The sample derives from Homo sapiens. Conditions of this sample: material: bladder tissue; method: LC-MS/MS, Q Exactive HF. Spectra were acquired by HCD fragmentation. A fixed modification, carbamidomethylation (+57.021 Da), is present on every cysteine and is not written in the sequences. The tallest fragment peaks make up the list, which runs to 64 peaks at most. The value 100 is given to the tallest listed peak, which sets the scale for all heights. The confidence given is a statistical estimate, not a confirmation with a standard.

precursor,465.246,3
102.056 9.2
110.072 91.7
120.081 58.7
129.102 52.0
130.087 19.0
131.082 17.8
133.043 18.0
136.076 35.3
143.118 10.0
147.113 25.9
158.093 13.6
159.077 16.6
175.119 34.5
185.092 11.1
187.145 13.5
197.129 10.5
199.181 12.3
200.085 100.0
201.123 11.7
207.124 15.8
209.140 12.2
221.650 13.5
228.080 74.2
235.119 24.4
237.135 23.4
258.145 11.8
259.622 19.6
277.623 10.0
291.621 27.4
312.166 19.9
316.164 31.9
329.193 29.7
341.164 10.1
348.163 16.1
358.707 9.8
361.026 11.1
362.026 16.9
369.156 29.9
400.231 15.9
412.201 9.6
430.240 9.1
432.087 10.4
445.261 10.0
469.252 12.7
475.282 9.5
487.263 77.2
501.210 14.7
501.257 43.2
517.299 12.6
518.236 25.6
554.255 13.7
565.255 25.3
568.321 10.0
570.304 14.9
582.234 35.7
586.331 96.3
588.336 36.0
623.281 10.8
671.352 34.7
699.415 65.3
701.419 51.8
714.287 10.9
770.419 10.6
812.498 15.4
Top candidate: M(+15.99)EAPHIIVGTPGR, 99%
PTMs: oxidation on M1 | Monoisotopic mass: 1392.7184 Da | Backbone bonds with an ion: 8 of 12 | Protein match: Eukaryotic initiation factor 4A-I (EIF4A1, P60842) | Position in protein: 149-161 | Protein's organism: Homo sapiens | Measured neutral mass: 1392.716 Da
Fragment ions:
m/z 102.056: Imm-E
m/z 110.072: Imm-H
m/z 158.093: y1-NH3
m/z 175.119: y1
m/z 258.145: internal-VGT
m/z 291.621: b5++
m/z 312.166: y3-NH3
m/z 329.193: y3
m/z 348.163: b6++
m/z 430.240: y4
m/z 469.252: y5-H2O
m/z 475.282: y9++
m/z 487.263: y5
m/z 518.236: b5-CH4SO
m/z 568.321: y6-H2O
m/z 582.234: b5
m/z 586.331: y6
m/z 699.415: y7
m/z 812.498: y8